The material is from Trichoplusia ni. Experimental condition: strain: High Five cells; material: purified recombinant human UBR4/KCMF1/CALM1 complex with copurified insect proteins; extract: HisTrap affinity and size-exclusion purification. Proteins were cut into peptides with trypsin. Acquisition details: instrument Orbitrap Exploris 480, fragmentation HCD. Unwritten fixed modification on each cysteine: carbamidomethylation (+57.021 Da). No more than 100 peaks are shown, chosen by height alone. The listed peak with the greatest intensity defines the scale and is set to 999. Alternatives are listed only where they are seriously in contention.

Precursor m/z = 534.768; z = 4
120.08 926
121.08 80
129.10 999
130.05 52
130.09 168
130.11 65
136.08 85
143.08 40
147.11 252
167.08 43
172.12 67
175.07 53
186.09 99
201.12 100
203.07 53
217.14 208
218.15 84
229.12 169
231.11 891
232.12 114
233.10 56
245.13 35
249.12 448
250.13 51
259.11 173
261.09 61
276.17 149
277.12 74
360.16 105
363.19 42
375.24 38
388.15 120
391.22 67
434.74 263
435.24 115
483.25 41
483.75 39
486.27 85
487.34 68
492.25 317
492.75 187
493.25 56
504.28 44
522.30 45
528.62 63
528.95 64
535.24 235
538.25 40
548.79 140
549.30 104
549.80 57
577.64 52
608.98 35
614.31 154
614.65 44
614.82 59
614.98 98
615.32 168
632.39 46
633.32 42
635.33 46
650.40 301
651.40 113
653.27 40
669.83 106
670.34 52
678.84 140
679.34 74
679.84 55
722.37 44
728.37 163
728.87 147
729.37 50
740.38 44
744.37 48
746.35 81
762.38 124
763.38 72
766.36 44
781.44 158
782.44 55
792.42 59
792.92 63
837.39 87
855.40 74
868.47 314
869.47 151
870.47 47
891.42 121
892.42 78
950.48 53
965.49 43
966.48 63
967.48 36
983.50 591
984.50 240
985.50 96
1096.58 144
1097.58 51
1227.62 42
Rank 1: EFEFKVEMIDSMYRLAK
Est. probability: 0.99
Modified residues: none
Explained intensity: 78%
From protein: Eukaryotic translation initiation factor 3 subunit E (LOC113502235, A0A7E5WFR3)
Protein positions: 125-141
Peaks accounted for:
120.08,immonium F
121.08,immonium F+i
129.10,y1-H2O
130.09,y1-NH3
130.11,y1-H2O+i
136.08,immonium Y
147.11,y1
175.07,internal DS-CO
201.12,y2-NH3
203.07,internal DS
217.14,internal MI-CO
218.15,y2
229.12,internal VE
233.10,internal EM-CO
245.13,internal MI
249.12,a2
250.13,a2+i
259.11,b2-H2O
261.09,internal EM
276.17,internal FK
277.12,b2
360.16,internal VEM
375.24,internal FKV
388.15,b3-H2O
391.22,y6²⁺
434.74,y7²⁺
435.24,y7²⁺+i
483.25,y8-H2O²⁺
483.75,y8-H2O²⁺+i
487.34,y4
492.25,y8²⁺
492.75,y8²⁺+i
493.25,y8²⁺+2i
504.28,internal EFKV
528.62,y13³⁺
528.95,y13³⁺+i
538.25,internal SMYR
548.79,y9²⁺
549.30,y9²⁺+i
549.80,y9²⁺+2i
577.64,y14³⁺
614.31,y10²⁺
614.82,y10²⁺+i
650.40,y5
651.40,y5+i
669.83,y11-H2O²⁺
670.34,y11-H2O²⁺+i
678.84,y11²⁺
679.34,y11²⁺+i
679.84,y11²⁺+2i
728.37,y12²⁺
728.87,y12²⁺+i
729.37,y12²⁺+2i
762.38,b6-H2O
763.38,b6-H2O+i
781.44,y6
782.44,y6+i
792.42,y13²⁺
792.92,y13²⁺+i
868.47,y7
869.47,y7+i
870.47,y7+2i
891.42,b7-H2O
892.42,b7-H2O+i
965.49,y8-H2O
983.50,y8
984.50,y8+i
985.50,y8+2i
1096.58,y9
1097.58,y9+i
1227.62,y10